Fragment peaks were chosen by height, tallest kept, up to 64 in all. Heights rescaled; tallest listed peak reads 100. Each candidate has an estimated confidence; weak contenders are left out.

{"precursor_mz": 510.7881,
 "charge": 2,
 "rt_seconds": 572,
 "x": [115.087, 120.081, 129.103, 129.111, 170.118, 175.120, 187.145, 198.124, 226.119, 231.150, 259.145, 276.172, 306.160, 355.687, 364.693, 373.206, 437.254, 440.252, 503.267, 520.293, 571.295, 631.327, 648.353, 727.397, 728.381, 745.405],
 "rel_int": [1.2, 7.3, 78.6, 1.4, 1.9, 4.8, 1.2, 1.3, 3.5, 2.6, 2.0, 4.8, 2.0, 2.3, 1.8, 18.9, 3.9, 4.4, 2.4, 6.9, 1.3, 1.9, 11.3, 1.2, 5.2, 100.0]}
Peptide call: FKPQK[hydroxyisobutyryl]MR
ID confidence: fairly high
PTMs: hydroxyisobutyrylation on K5 | Formula: C46H77N13O11S | Precursor error: +3.0 ppm | Share of listed intensity explained: 67% | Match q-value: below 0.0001 | Measured neutral mass: 1019.562 Da | Stretches of unproven order: none
What each peak is: 175.12 [y1+] | 306.16 [y2+] | 520.29 [y3+] | 648.35 [y4+] | 745.41 [y5+] | 373.21 [y5++] | 437.25 [y6++] | 276.17 [b2+] | 503.27 [y3-NH3+] | 631.33 [y4-NH3+] | 728.38 [y5-NH3+] | 364.69 [y5-NH3++] | 259.15 [b2-NH3+] | 198.12 [PQ-CO internal] | 226.12 [PQ internal] | 440.25 [PQK[hydroxyisobutyryl] internal] | 571.30 [PQK[hydroxyisobutyryl]M internal] | 120.08 [imm F]

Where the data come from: This sample is of Mus musculus origin. Protease for the digest: trypsin. Data were collected with HCD fragmentation on Q Exactive Plus.